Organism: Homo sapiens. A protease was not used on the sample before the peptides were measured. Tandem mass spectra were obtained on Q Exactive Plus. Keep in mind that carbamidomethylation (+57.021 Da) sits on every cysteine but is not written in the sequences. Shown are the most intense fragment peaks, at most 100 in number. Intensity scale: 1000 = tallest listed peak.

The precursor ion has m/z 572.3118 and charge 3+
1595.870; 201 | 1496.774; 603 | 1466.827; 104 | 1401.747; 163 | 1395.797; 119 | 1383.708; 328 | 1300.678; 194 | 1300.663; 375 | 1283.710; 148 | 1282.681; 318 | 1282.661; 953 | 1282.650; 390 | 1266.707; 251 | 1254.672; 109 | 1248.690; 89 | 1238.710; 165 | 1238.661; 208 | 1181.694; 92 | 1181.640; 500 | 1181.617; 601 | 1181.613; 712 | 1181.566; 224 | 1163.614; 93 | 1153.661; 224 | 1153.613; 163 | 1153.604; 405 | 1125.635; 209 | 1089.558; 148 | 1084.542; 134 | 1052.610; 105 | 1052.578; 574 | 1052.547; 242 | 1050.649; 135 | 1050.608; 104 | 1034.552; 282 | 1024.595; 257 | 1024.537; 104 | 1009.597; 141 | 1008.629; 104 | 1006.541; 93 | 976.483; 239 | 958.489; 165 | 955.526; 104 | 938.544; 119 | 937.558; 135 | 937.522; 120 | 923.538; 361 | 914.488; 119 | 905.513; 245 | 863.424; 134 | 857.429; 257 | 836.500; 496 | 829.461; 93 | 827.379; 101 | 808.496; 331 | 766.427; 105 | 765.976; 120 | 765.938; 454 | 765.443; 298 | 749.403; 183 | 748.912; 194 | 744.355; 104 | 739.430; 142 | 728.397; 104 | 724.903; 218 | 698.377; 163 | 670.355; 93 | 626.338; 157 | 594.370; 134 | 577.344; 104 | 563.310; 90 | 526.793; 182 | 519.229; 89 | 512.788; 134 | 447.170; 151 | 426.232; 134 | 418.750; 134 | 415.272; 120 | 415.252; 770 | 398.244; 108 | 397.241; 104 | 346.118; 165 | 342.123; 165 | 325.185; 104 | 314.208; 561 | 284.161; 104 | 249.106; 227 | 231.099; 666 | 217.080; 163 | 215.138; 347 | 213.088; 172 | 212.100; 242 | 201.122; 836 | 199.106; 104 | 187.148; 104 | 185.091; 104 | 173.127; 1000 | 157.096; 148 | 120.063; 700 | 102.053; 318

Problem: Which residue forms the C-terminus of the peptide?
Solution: Threonine, i.e. T.

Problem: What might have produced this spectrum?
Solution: SIITPNILRLESEET, probability 0.99

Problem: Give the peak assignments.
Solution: {"a2": 173.127, "y11-H2O": 1282.661, "b2": 201.122, "b4": 415.252, "y1": 120.063, "y2-H2O": 231.099, "y13-H2O": 1496.774, "b3": 314.208, "y12-H2O": 1383.708, "y1-H2O": 102.053, "y8": 976.483, "y2": 249.106, "b13-H2O^2+": 724.903, "b14": 1595.870, "y13-H2O^2+": 748.912, "y11": 1300.678, "y13-NH3^2+": 749.403, "y8-H2O": 958.489, "y12": 1401.747, "y4-H2O": 447.170, "y9": 1089.558, "b7": 739.430, "internal ITPN": 426.232, "internal PNILR": 594.370, "y7": 863.424, "internal PNI": 325.185, "b4-H2O": 397.241, "b9": 1008.629, "b13": 1466.827}

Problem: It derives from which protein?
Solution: Complement C3 (C3, P01024), residues 27 to 41.

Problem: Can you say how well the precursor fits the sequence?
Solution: The error is -0.8 ppm relative to the theoretical m/z of 572.3122.